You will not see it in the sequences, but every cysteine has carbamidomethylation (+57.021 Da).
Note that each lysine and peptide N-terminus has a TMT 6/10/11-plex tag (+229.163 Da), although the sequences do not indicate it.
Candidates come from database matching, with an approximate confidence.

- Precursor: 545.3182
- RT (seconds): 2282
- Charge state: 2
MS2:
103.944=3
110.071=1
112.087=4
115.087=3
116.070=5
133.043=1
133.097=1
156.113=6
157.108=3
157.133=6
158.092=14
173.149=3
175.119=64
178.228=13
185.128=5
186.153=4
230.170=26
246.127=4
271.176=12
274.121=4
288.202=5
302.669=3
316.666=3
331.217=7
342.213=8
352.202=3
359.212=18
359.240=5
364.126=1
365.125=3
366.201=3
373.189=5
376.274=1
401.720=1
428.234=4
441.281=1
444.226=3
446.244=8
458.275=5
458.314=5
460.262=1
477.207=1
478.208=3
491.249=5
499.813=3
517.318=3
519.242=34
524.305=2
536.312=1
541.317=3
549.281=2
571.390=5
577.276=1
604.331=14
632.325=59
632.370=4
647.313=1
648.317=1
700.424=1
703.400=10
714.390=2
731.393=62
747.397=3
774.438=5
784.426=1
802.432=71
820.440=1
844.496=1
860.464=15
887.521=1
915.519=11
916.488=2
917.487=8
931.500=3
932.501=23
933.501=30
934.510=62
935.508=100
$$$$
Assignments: 112.087 [R-17 immonium] | 133.043 [C(cam) immonium] | 157.108 [y1-18] | 157.133 [int. AL-28] | 158.092 [y1-17] | 175.119 [y1] | 185.128 [int. AL] | 230.170 [tag ion] | 246.127 [int. CL-28] | 271.176 [y2-17] | 274.121 [int. CL] | 288.202 [y2] | 331.217 [a1] | 342.213 [y3-17] | 359.212 [b1] | 359.240 [y3] | 373.189 [int. CLV] | 441.281 [y4-17] | 444.226 [int. CLVA] | 491.249 [a2] | 519.242 [b2] | 536.312 [p-18^2] | 571.390 [y5] | 604.331 [a3] | 632.325 [b3] | 703.400 [a4] | 714.390 [y6-17] | 731.393 [b4] | 774.438 [a5] | 784.426 [b5-18] | 802.432 [b5] | 887.521 [a6] | 915.519 [b6]
Best hit: ECLVALR
Confidence: confident, 99%
Calculated mass: 1088.6215 Da | Mass error: +0.3 ppm | Intensity explained: 57% | Backbone bonds with an ion: 6 of 6 | Source protein: Glutathione S-transferase omega-2 (Gsto2, Q6AXV9) | Observed mass: 1088.622 Da

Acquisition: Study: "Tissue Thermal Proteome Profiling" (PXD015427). Source organism: Rattus norvegicus. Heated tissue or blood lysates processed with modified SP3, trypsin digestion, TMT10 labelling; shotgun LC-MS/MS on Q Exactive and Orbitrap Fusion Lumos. Digested with trypsin. Dissociation method: HCD.